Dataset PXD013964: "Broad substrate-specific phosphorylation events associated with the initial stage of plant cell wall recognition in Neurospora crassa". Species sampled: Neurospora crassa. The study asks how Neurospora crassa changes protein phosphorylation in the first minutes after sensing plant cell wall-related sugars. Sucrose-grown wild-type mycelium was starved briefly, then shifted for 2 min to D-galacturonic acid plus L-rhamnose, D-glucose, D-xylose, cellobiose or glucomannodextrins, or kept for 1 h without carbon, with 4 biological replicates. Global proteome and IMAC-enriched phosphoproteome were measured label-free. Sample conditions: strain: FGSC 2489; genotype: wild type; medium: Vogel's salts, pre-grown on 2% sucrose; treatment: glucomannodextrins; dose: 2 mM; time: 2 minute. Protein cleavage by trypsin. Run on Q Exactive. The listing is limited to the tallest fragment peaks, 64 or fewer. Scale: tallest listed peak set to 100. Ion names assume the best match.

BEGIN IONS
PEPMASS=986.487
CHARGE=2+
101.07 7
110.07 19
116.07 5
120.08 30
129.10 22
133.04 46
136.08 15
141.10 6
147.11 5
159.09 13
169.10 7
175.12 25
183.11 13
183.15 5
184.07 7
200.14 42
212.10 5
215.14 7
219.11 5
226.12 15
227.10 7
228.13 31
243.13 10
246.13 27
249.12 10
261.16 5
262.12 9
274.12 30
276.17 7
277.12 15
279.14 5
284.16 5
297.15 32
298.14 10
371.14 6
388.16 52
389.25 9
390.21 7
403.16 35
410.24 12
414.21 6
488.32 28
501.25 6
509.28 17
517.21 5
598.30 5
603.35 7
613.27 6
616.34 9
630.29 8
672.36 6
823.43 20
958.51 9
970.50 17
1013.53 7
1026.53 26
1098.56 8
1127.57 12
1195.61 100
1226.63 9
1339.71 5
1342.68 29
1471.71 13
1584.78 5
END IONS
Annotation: 1195.61 is y10, 388.16 is b3, 133.04 is Imm-C(cam), 200.14 is a2, 403.16 is C(cam)LE internal, 228.13 is b2, 120.08 is Imm-F, 274.12 is LC(cam) internal, 1342.68 is y11, 488.32 is y4, 246.13 is LC(cam)-CO internal, 175.12 is y1, 823.43 is y7, 970.50 is y8, 226.12 is PQ internal, 136.08 is Imm-Y, 277.12 is EF internal, 1471.71 is y12, 243.13 is LE internal, 249.12 is EF-CO internal, 389.25 is y3, 1098.56 is y9, 630.29 is b5, 101.07 is Imm-Q, 276.17 is y2, 215.14 is LT internal, 603.35 is y5, 501.25 is b4, 371.14 is b3-NH3, 613.27 is b5-NH3, 598.30 is y10^2
Possible identities: {"NLC(cam)LEFPQFGYDVLTR": "high, 99%"}
Bond coverage: 13 of 15 | Organism: Neurospora crassa | Precursor neutral mass: 1970.959 Da | Residues whose order the peaks leave open: N1-L2, G10-Y11